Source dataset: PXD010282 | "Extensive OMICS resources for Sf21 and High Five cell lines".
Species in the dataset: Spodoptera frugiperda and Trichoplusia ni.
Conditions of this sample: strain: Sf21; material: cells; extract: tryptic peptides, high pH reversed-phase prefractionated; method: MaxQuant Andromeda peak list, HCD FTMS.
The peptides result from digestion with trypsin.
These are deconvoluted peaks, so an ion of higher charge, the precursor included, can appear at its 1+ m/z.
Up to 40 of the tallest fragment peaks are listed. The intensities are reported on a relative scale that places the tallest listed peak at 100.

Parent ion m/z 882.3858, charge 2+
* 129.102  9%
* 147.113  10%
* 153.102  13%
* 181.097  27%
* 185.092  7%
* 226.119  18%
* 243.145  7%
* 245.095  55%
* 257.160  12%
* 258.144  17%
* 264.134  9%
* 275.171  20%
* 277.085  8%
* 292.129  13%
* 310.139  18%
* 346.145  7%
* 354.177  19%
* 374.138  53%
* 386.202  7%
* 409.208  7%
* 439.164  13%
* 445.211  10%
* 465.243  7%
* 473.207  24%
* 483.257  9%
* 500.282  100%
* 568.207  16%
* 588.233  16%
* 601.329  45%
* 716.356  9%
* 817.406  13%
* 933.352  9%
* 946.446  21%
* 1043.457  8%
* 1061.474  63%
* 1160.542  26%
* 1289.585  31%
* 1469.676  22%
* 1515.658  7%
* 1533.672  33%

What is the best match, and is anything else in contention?
ETPM[Oxidation]EVDETDTPQQK
Confidence: 99%

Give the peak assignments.
y1: 147.11
y2: 275.17
y4: 500.28
y5: 601.33
y6: 716.36
y7: 817.41
y7 2+: 409.21
y8: 946.45
y9: 1061.47
y10: 1160.54
y11: 1289.59
y13: 1533.67
y1-H2O: 129.10
y2-H2O: 257.16
y2-NH3: 258.14
y3-NH3: 386.20
y4-NH3: 483.26
y9-H2O: 1043.46
y13-CH4SO: 1469.68
y13-H2O: 1515.66
b3-H2O: 310.14
internal PQ: 226.12
internal PM[Oxidation]: 245.10
internal M[Oxidation]E: 277.09
internal TPM[Oxidation]: 346.15
internal PQQ: 354.18
internal PM[Oxidation]E: 374.14
internal PM[Oxidation]EV: 473.21
internal PM[Oxidation]EVD: 588.23

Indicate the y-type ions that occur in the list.
y1, y2, y4, y5, y6, y7, y8, y9, y10, y11 and y13.